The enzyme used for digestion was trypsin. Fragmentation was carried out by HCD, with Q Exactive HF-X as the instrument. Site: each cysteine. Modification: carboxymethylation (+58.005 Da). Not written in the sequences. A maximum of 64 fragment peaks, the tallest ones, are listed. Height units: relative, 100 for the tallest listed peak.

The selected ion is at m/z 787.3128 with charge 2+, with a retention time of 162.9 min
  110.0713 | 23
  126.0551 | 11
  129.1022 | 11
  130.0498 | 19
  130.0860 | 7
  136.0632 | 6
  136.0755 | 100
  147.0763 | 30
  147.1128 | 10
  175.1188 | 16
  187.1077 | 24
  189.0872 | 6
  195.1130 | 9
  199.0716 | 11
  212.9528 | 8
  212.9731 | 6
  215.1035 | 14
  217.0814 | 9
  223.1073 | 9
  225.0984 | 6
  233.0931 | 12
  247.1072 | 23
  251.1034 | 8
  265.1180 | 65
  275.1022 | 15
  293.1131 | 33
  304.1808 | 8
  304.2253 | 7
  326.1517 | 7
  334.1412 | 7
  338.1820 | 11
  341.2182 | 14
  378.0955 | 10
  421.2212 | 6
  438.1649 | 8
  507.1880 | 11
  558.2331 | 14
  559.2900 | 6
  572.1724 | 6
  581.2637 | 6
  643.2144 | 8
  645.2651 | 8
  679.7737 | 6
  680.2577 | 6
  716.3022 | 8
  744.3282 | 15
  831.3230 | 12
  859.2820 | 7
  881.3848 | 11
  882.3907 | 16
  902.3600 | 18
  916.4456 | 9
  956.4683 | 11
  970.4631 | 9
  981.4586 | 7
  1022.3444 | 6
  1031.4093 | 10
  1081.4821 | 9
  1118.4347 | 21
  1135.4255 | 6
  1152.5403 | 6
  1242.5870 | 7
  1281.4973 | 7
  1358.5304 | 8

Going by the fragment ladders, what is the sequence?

The precursor has m/z 787.3128 and charge 2+, which gives a neutral mass of 1572.611 Da.

y series, read from the C-terminus, starting from water plus a proton (19.018):
y1 147.0763: +128.0585 = Q
y(n) 558.2331: +411.1568 = an unresolved gap
y(n) 645.2651: +87.0320 = S
y(n) 716.3022: +71.0371 = A
y(n) 831.3230: +115.0208 = D
y(n) 902.3600: +71.0370 = A
y(n) 1031.4093: +129.0493 = E
y(n) 1118.4347: +87.0254 = S
y(n) 1281.4973: +163.0626 = Y
Step from the last y ion to MH+: 292.12 = a mass that would fit E + Y

What the steps support is [292.12 Da]YSEADAS[411.1568 Da]Q; they leave the rest open.

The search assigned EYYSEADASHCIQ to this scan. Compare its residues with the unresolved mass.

292.12 Da is EY, whose residues add up to 292.106.
411.1568 Da is HC[Carboxymethyl]I, whose residues add up to 411.158.
Total: 1572.604 Da calculated, 1572.611 Da from the precursor.

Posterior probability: 0.99
Fragment assignments: [(147.0763, "y1 +Q"), (558.2331, "y4 +HCI"), (645.2651, "y5 +S"), (716.3022, "y6 +A"), (831.3230, "y7 +D"), (902.3600, "y8 +A"), (1031.4093, "y9 +E"), (1118.4347, "y10 +S"), (1281.4973, "y11 +Y"), (293.1131, "b2 +EY"), (130.0498, "y1-NH3"), (275.1022, "b2-H2O"), (438.1649, "b3-H2O"), (1135.4255, "b10-H2O"), (265.1180, "a2"), (189.0872, "int(SE-CO)"), (199.0716, "int(SE-H2O)"), (217.0814, "int(SE)"), (223.1073, "int(YS-CO)"), (225.0984, "int(SH)"), (233.0931, "int(YS-H2O)"), (251.1034, "int(YS)"), (110.0713, "H immonium"), (136.0755, "Y immonium")]